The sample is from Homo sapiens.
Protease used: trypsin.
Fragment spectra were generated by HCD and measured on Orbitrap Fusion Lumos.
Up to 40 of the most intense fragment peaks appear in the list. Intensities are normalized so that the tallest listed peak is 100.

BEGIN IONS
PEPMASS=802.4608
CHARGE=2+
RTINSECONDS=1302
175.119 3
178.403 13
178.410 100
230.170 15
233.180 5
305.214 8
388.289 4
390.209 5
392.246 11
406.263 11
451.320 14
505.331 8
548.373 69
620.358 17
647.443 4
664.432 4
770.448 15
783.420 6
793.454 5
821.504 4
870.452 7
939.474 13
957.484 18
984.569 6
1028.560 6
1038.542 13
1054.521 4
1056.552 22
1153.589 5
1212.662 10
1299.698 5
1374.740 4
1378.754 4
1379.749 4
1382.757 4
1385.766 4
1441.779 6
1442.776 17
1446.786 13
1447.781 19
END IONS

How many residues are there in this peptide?
Number of residues: 9.

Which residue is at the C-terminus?
Lysine (K)

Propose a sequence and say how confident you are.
{"[TMTpro]-TVDYSSVPK[TMTpro]": 0.99}

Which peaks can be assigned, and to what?
451.320  y1
548.373  y2
647.443  y3
821.504  y5
984.569  y6
406.263  b1
505.331  b2
620.358  b3
783.420  b4
870.452  b5
957.484  b6
1056.552  b7
939.474  b6-H2O
1038.542  b7-H2O
1028.560  a7
793.454  p-H2O^2+
305.214  intact tag